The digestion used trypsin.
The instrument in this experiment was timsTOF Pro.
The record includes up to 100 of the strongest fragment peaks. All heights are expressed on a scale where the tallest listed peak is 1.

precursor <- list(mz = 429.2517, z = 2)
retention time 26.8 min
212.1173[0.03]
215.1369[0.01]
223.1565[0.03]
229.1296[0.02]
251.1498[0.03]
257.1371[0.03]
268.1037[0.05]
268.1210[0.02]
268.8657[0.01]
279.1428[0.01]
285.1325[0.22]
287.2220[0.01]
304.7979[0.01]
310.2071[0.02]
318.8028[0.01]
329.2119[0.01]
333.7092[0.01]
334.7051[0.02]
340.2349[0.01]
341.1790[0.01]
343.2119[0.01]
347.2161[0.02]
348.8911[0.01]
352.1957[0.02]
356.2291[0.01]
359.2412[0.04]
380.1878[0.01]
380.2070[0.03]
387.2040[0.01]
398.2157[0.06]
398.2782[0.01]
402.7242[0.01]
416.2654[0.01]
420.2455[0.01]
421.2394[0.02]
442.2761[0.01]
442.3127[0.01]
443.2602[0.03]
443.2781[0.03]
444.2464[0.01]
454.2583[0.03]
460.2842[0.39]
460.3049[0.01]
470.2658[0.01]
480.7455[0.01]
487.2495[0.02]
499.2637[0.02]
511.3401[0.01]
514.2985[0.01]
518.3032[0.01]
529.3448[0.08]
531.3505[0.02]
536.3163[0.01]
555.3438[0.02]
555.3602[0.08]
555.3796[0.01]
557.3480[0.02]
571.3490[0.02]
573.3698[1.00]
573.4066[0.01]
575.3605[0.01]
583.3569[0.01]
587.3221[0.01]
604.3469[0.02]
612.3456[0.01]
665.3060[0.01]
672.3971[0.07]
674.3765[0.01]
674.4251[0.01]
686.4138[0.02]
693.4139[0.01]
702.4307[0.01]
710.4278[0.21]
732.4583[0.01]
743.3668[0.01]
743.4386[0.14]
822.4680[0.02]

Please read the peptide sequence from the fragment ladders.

The precursor at m/z 429.2517, charge 2+, has a neutral mass of 856.489 Da.

y ladder (C-terminus first), start = water + proton (19.018):
y ion 359.2412: +340.2234 = a stretch of undetermined residues
y ion 460.2842: +101.0430 = T
y ion 573.3698: +113.0856 = L/I
y ion 710.4278: +137.0580 = H
Interval from the last y ion to the full peptide (MH+): 147.07 = F

b ions in order from the N-terminus, measured from a proton (1.007):
b2 285.1325: +284.1252 = a gap consistent with F + H
b3 398.2157: +113.0832 = L/I
b4 499.2637: +101.0480 = T
b5 612.3456: +113.0819 = L/I
Step from the final b ion to the whole peptide (MH+ - H2O): 227.14 = a gap consistent with A + R, or L/I + N, or Q + V

Partial sequence: FHLTL[227.14 Da]. L is written for L/I.

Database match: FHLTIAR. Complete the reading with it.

- AR: calculated 227.138, observed 227.14
Its calculated mass is 856.492 Da, and the precursor gives 856.489.

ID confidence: 0.98
Assigned peaks: 573.3698 = y5; 460.2842 = y4; 285.1325 = b2; 710.4278 = y6; 555.3602 = y5-18; 398.2157 = b3; 359.2412 = y3; 251.1498 = internal HL; 443.2602 = y4-17; 380.2070 = b3-18; 257.1371 = a2; 352.1957 = internal HLT; 499.2637 = b4; 229.1296 = y2-17; 215.1369 = internal LT; 420.2455 = precursor-18^2; 442.2761 = y4-18; 612.3456 = b5